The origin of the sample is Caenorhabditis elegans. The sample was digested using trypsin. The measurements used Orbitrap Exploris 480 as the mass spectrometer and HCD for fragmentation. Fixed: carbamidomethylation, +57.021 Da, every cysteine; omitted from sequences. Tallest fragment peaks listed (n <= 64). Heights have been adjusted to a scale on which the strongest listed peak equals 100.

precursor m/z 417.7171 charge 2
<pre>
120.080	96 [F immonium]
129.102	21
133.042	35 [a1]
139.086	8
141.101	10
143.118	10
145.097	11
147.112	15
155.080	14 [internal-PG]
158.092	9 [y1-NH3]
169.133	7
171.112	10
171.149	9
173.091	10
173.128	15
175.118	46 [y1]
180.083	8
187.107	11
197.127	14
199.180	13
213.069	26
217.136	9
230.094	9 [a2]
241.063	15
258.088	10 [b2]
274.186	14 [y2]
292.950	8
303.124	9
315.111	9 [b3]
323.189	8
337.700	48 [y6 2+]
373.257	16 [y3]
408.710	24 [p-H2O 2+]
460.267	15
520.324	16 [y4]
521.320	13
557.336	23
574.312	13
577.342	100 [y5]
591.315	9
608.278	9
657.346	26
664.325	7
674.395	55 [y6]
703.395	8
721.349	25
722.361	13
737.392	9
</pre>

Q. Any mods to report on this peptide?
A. No, none.

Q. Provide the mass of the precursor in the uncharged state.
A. Mass (neutral) 833.420 Da, computed as (m/z − 1.00728) × 2.

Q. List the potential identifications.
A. CPGFVVR
Match probability: 99%

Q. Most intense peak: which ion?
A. Assignment for m/z 577.342: y5, i.e. the last 5 residues (GFVVR), charge 1+.

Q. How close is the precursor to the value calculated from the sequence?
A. m/z calculated: 417.7182. Resulting error: -2.6 ppm.

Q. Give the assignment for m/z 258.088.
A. Assignment for m/z 258.088: b2, i.e. the first 2 residues (CP), charge 1+.